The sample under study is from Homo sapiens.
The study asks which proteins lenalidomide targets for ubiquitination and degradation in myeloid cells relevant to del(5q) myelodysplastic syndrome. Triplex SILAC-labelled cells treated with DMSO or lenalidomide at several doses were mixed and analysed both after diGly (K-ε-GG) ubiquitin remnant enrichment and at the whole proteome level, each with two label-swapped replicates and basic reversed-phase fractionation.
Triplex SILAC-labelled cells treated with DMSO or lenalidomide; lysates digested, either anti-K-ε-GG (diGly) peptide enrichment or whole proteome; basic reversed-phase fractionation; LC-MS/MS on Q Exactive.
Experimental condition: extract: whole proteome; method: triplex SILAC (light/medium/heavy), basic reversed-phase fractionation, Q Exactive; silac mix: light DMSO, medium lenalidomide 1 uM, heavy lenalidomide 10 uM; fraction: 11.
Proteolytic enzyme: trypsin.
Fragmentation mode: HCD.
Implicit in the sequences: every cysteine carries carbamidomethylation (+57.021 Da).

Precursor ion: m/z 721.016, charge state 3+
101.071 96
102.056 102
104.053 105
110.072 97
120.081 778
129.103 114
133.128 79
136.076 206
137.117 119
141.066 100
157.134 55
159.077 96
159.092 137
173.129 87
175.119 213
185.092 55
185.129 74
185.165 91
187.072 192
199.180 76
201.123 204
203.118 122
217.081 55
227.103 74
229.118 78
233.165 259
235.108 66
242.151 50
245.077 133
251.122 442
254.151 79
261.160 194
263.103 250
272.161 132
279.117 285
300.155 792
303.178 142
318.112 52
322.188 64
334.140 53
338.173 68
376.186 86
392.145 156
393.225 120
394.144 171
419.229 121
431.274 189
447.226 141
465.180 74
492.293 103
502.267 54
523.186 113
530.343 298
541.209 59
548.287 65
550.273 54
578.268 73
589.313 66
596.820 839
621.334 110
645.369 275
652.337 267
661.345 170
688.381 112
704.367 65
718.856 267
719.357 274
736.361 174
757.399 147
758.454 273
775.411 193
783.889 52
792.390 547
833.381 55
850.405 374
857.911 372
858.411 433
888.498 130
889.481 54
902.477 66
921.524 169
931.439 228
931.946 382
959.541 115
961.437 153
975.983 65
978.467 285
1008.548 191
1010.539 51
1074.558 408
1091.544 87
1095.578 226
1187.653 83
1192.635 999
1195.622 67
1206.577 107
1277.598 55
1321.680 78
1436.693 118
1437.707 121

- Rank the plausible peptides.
  ADIFMFDEPSSYLDVKQR, high

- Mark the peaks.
  101.071 immonium Q, 102.056 immonium E, 104.053 immonium M, 120.081 immonium F, 136.076 immonium Y, 159.077 a2+, 175.119 y1+, 185.092 PS internal, 187.072 b2+, 201.123 DI-CO internal, 217.081 DE-CO internal, 227.103 EP internal, 229.118 DI internal, 233.165 IF-CO internal, 235.108 FD-CO internal, 245.077 DE internal, 251.122 FM-CO internal, 261.160 IF internal, 263.103 FD internal, 272.161 a3+, 279.117 FM internal, 300.155 b3+, 303.178 y2+, 376.186 DIF internal, 392.145 FDE internal, 394.144 MFD internal, 419.229 a4+, 431.274 y3+, 447.226 b4+, 523.186 MFDE internal, 530.343 y4+, 541.209 FMFD internal, 550.273 a5+, 578.268 b5+, 596.820 y10++, 645.369 y5+, 652.337 y11-H2O++, 661.345 y11++, 718.856 y12++, 719.357 y12++ 13C, 758.454 y6+, 792.390 y13++, 857.911 y14++, 858.411 y14++ 13C, 921.524 y7+, 931.439 y15++, 931.946 y15++ 13C, 1008.548 y8+, 1095.578 y9+, 1192.635 y10+, 1321.680 y11+, 1436.693 y12+, 1437.707 y12+ 13C